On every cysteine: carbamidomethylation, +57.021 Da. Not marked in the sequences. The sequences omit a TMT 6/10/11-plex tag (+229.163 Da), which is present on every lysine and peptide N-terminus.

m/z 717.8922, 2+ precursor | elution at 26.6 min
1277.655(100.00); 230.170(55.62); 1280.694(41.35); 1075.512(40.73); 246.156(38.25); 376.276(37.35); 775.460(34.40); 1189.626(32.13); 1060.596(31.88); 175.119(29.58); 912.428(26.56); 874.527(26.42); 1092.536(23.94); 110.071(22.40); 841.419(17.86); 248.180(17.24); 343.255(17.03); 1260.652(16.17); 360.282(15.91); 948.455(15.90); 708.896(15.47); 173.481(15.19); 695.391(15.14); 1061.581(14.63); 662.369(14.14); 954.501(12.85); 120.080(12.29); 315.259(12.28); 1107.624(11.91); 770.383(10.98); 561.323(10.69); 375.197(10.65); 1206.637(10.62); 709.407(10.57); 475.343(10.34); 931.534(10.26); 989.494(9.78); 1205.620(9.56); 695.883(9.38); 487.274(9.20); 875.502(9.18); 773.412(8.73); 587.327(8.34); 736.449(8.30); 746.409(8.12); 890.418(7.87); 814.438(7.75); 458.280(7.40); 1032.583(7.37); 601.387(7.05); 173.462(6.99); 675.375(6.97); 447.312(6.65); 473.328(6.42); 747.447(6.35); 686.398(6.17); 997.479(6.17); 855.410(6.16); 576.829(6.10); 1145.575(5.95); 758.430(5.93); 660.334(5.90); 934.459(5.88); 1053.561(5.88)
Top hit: LW[Dioxidation]TLVGEEAR
ID confidence: 90%
Chemical formula: C61[13C]4H104N15[15N]O20; Theoretical neutral mass: 1433.7717 Da; Precursor error: -1.3 ppm; Intensity explained: 42%; Cleavages seen: 9 of 9; Species: Chlamydomonas reinhardtii
Assignments: 175.12 (y1+) | 230.17 (tag ion) | 246.16 (y2+) | 315.26 (a1+) | 343.26 (b1+) | 375.20 (y3+) | 561.32 (b2+) | 660.33 (y6+) | 662.37 (b3+) | 708.90 (parent-H2O++) | 773.41 (y7+) | 775.46 (b4+) | 874.53 (b5+) | 931.53 (b6+) | 1060.60 (b7+) | 1075.51 (y9-NH3+) | 1092.54 (y9+) | 1189.63 (b8+) | 1260.65 (b9+)

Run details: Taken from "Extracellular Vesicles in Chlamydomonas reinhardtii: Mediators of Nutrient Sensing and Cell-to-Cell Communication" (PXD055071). The sample originates from Chlamydomonas reinhardtii. Experimental condition: material: extracellular vesicles from culture medium. Digestion: trypsin. Instrument: Orbitrap Fusion, HCD.